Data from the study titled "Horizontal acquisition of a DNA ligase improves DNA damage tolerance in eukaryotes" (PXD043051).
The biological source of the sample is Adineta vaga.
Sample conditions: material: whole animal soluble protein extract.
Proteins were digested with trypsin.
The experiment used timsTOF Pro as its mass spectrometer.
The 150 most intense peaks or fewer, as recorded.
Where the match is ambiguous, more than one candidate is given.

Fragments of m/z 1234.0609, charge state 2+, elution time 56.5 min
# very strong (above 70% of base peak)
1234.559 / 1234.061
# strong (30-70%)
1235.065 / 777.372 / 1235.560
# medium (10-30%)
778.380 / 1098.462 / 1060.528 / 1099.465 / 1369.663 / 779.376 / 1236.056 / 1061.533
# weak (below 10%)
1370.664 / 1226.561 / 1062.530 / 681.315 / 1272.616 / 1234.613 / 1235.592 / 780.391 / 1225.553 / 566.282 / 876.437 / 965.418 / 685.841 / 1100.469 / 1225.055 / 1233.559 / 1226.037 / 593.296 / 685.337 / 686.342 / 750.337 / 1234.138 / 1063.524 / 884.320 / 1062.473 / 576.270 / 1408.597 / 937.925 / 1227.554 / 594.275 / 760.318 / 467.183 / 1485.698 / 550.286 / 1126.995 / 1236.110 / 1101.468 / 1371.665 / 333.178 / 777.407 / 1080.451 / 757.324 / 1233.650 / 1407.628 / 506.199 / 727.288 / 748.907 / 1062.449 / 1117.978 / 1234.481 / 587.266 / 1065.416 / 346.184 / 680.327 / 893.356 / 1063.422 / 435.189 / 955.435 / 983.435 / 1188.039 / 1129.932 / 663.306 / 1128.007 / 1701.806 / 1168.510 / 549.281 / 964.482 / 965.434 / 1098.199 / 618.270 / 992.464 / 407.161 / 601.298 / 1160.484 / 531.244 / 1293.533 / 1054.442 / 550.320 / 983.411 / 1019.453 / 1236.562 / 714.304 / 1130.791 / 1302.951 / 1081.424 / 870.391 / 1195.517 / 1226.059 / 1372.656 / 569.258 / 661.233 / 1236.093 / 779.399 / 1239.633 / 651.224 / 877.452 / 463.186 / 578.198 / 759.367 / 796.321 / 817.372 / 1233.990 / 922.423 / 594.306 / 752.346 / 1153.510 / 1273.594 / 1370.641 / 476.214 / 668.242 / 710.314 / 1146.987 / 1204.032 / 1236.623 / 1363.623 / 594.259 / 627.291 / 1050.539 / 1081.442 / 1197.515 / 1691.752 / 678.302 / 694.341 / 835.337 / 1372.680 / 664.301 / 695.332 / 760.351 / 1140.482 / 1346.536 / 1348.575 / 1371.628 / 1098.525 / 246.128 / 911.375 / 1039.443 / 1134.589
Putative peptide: LTESYSSTNDPPDPSVPMC[+57.0215]TLR
Reliability: firm, 99%
Elemental formula: C103H163N27O39S2 | Monoisotopic mass: 2466.1043 Da | Mass error: +1.2 ppm | Matched intensity: 74% | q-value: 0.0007 | Observed mass: 2466.107 Da
Ions assigned:
1234.559: p^2+ isotope
1234.061: p^2+
1235.065: p^2+ 2nd isotope
777.372: y6
1235.560: p^2+ 3rd isotope
778.380: y6 isotope
1098.462: b10
1060.528: y9
1099.465: b10 isotope
1369.663: y12
1061.533: y9 isotope
1370.664: y12 isotope
1062.530: y9 2nd isotope
681.315: b6
1272.616: y11
1225.553: p-H2O^2+ isotope
566.282: a5
876.437: y7
965.418: b9-H2O
685.841: y12^2+ isotope
1100.469: b10 2nd isotope
1225.055: p-H2O^2+
593.296: internal-PPDPSV
685.337: y12^2+
686.342: y12^2+ 2nd isotope
750.337: b7-H2O
1062.473: y19^2+
576.270: b5-H2O
594.275: b5
1126.995: y20^2+
1101.468: b10 3rd isotope
1371.665: y12 2nd isotope
1080.451: b10-H2O
1117.978: y20-H2O^2+
680.327: y5
955.435: a9
983.435: b9
663.306: b6-H2O
1168.510: y21-H2O^2+
549.281: y4
1081.424: b10-NH3
1195.517: b11
1226.059: p-H2O^2+ 2nd isotope
759.367: y6-H2O
1372.680: y12 3rd isotope
760.351: y6-NH3